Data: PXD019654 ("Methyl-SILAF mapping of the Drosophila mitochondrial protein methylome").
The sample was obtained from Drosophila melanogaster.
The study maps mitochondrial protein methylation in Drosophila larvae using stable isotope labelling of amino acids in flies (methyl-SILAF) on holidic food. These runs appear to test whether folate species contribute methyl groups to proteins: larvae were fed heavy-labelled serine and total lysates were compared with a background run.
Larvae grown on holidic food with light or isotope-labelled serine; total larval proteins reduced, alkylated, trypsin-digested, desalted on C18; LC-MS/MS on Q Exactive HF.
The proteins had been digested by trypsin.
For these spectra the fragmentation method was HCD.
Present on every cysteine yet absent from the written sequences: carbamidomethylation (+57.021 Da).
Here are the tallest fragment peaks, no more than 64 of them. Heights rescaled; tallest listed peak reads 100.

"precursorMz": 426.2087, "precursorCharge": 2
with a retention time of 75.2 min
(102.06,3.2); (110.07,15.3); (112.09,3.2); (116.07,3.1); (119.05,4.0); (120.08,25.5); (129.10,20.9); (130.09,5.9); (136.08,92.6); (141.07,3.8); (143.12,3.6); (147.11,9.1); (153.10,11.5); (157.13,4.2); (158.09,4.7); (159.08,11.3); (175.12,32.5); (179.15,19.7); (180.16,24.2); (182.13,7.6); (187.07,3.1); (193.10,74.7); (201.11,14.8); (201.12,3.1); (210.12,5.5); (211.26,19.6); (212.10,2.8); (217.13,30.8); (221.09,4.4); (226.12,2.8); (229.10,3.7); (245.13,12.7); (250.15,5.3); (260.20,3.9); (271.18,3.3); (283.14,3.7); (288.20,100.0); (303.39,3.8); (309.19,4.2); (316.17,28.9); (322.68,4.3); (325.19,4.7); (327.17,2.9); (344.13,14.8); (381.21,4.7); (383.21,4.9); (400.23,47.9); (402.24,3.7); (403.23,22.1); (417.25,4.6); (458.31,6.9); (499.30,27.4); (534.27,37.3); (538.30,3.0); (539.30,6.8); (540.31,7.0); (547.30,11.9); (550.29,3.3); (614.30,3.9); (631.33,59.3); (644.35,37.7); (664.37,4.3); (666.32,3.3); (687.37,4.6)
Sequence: GYPMDIR, 99%
Modified residues: none
Formula: C37H58N10O11S
Monoisotopic mass: 850.4007 Da
Share of listed intensity explained: 52%
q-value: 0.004
From protein: Aconitate hydratase, mitochondrial (mAcon1, Q9VIE8)
Position in protein: 380-386
Organism: Drosophila melanogaster
Neutral mass: 850.403 Da
Specificity: one end was not made by the enzyme
Stretches of unproven order: G1-Y2
Fragment annotation: 175.12 is y1 | 288.20 is y2 | 403.23 is y3 | 534.27 is y4 | 631.33 is y5 | 316.17 is y5^2 | 221.09 is b2 | 158.09 is y1-NH3 | 271.18 is y2-NH3 | 614.30 is y5-NH3 | 193.10 is a2 | 201.11 is internal PM-CO | 229.10 is internal PM | 344.13 is internal PMD | 112.09 is imm R-NH3 | 136.08 is imm Y